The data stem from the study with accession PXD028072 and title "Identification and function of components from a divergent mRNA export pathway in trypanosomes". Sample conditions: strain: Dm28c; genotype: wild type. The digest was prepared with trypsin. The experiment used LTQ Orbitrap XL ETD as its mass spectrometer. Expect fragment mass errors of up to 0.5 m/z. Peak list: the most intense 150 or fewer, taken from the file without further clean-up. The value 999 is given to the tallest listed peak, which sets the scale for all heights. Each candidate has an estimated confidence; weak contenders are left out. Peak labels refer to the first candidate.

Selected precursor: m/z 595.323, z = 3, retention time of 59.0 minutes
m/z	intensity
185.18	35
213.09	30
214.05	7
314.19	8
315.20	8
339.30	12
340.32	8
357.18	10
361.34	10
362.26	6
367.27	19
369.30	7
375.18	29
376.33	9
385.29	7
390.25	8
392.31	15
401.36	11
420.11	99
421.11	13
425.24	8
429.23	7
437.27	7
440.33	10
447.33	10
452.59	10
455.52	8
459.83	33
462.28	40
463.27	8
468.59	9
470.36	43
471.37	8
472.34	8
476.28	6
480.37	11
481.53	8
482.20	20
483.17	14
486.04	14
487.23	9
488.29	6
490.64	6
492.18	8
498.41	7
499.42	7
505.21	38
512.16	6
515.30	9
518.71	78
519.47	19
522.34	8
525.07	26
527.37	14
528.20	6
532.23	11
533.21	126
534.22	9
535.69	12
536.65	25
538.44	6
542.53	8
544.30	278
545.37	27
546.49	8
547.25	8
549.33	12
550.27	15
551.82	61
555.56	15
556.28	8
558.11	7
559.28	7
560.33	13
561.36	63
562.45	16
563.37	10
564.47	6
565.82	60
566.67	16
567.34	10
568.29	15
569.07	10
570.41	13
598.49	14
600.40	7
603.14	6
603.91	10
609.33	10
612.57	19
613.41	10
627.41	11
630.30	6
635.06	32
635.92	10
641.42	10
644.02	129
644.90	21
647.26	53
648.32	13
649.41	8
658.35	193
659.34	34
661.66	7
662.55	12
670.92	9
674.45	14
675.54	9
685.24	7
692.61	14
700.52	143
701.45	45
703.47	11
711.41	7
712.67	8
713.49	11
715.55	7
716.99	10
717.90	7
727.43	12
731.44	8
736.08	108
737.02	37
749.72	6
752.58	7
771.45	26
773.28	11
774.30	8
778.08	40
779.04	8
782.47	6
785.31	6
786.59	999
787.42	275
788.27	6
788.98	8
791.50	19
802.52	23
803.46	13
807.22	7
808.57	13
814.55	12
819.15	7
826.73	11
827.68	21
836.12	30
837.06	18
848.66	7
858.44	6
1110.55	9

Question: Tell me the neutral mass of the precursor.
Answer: Neutral mass: 1782.947 Da; formula: (m/z − 1.00728) × 3.

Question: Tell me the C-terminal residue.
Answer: R, that is, arginine.

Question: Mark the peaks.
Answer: y3 +TWR 462.28; y4 +V 561.36; y6 +QL 802.52; y10^2+ 644.02; y11^2+ +L 700.52; y12^2+ +A 736.08; y13^2+ +T 786.59; y14^2+ +V 836.12; b2 +LV 213.09; y4-NH3 544.30; a2 185.18; y3 isotope 463.27; y4-NH3 isotope 545.37; y4 isotope 562.45; y6 isotope 803.46

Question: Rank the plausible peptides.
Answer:
  LVTALESMHQLVTWR, probability 99%

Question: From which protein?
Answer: Reticulon-like protein (C3747_249g13, A0A2V2VKK4), residues 93 to 107 (not unique: other genes encoding it, 2).

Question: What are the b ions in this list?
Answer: b2.

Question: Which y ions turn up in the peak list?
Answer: y3, y4, y6, y10, y11, y12, y13 and y14.

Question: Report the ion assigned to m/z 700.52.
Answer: Assignment for m/z 700.52: y11^2+, i.e. the last 11 residues (LESMHQLVTWR), charge 2+.